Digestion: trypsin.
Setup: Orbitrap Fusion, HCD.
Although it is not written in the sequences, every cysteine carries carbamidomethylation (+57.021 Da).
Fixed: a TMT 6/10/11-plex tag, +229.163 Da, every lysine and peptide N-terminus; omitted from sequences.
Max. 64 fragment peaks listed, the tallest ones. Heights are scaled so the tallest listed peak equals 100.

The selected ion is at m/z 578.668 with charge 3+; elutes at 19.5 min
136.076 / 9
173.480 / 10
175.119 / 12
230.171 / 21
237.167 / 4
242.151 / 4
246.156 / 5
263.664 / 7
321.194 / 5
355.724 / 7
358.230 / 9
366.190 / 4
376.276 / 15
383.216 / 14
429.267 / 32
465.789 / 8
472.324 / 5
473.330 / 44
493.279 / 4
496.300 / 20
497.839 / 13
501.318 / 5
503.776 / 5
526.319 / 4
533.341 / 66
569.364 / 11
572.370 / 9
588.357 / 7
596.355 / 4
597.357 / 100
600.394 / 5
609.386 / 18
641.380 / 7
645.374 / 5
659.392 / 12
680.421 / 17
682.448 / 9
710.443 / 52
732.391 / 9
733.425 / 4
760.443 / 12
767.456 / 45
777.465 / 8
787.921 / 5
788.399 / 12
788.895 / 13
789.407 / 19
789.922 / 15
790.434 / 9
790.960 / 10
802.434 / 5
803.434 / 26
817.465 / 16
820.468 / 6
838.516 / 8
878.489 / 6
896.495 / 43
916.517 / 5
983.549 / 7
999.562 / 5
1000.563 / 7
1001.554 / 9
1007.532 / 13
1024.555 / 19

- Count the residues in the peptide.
  It has 14 residues.

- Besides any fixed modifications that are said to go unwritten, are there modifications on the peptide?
  No, none to report.

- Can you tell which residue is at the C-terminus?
  Arginine (R)

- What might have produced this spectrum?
  #1 QAPALQESALLHAR: 0.99

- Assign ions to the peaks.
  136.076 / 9 unassigned
173.480 / 10 unassigned
175.119 / 12 y1
230.171 / 21 cleaved tag
237.167 / 4 unassigned
242.151 / 4 internal LQ
246.156 / 5 y2
263.664 / 7 unassigned
321.194 / 5 unassigned
355.724 / 7 unassigned
358.230 / 9 b1
366.190 / 4 y3-NH3
376.276 / 15 unassigned
383.216 / 14 y3
429.267 / 32 b2
465.789 / 8 unassigned
472.324 / 5 unassigned
473.330 / 44 unassigned
493.279 / 4 unassigned
496.300 / 20 y4
497.839 / 13 unassigned
501.318 / 5 unassigned
503.776 / 5 y9-H2O^2
526.319 / 4 b3
533.341 / 66 unassigned
569.364 / 11 a4
572.370 / 9 unassigned
588.357 / 7 unassigned
596.355 / 4 unassigned
597.357 / 100 b4
600.394 / 5 unassigned
609.386 / 18 y5
641.380 / 7 unassigned
645.374 / 5 unassigned
659.392 / 12 unassigned
680.421 / 17 y6
682.448 / 9 a5
710.443 / 52 b5
732.391 / 9 unassigned
733.425 / 4 unassigned
760.443 / 12 unassigned
767.456 / 45 y7
777.465 / 8 unassigned
787.921 / 5 unassigned
788.399 / 12 unassigned
788.895 / 13 unassigned
789.407 / 19 unassigned
789.922 / 15 unassigned
790.434 / 9 unassigned
790.960 / 10 unassigned
802.434 / 5 unassigned
803.434 / 26 unassigned
817.465 / 16 unassigned
820.468 / 6 unassigned
838.516 / 8 unassigned
878.489 / 6 y8-H2O
896.495 / 43 y8
916.517 / 5 unassigned
983.549 / 7 unassigned
999.562 / 5 unassigned
1000.563 / 7 unassigned
1001.554 / 9 unassigned
1007.532 / 13 y9-NH3
1024.555 / 19 y9

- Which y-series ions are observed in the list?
  y1, y2, y3, y4, y5, y6, y7, y8 and y9.